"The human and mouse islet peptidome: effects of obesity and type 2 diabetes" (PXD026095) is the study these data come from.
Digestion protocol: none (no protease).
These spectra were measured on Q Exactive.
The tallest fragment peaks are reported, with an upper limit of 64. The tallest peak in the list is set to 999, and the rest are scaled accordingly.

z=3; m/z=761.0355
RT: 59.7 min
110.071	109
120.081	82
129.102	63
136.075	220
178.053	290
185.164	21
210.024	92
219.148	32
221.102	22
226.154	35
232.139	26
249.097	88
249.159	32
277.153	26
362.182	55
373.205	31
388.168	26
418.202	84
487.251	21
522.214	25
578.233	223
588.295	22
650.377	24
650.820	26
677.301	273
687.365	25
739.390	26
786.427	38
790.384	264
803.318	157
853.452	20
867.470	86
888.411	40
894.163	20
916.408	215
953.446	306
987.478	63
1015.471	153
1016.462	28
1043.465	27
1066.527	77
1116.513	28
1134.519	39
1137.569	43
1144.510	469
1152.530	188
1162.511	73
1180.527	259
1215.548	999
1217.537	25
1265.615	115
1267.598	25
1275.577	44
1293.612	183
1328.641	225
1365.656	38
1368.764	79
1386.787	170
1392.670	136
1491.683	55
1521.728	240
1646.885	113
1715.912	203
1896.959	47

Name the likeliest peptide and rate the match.
1) (-17.03)-QHLC(+57.02)GSHLVEALYLVC(+57.02)GERG, 99%

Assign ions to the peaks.
1215.548,b11
1144.510,b10
953.446,y8
677.301,y6
790.384,y7
1328.641,b12
578.233,y5
136.075,imm. Y
916.408,b8
803.318,b7
1015.471,b9
110.071,imm. H
249.097,b2
418.202,y4
1066.527,y9
987.478,a9
362.182,b3
1491.683,b13
1137.569,y10
888.411,a8
1365.656,y12
249.159,int(LY-CO)
1016.462,b18-H2O(2+)
1116.513,a10
277.153,int(LY)
232.139,y2
522.214,b4
221.102,a2